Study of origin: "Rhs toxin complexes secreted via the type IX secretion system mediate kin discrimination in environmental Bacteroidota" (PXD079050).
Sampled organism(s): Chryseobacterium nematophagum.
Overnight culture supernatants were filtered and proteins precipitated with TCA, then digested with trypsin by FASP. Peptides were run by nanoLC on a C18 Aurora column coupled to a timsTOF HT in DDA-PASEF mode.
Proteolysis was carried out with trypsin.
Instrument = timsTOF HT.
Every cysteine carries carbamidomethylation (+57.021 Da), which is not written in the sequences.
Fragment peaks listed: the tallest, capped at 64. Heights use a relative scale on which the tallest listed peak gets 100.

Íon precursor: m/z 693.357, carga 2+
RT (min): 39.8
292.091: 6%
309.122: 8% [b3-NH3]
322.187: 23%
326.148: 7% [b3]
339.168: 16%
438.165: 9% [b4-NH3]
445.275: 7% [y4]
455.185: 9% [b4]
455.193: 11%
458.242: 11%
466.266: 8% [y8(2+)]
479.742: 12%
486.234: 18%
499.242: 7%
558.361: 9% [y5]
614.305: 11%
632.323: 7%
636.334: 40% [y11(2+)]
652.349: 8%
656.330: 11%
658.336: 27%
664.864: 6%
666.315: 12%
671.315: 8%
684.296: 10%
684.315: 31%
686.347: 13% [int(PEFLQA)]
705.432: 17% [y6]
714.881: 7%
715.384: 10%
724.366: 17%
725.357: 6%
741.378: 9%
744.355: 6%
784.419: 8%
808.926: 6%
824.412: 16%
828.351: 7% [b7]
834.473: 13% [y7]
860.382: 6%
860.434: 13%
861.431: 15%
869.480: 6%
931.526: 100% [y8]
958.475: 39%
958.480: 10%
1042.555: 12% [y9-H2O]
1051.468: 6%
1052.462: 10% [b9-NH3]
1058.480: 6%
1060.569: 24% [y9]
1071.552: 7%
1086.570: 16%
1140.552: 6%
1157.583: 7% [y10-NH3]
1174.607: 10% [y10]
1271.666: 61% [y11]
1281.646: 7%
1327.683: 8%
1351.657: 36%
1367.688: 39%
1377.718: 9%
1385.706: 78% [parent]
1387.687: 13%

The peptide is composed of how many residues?
Residue count: 12.

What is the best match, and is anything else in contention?
NPNEPEFLQAVK [99%]

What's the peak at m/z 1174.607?
m/z 1174.607, ion y10, the last 10 residues (NEPEFLQAVK), charge 1+.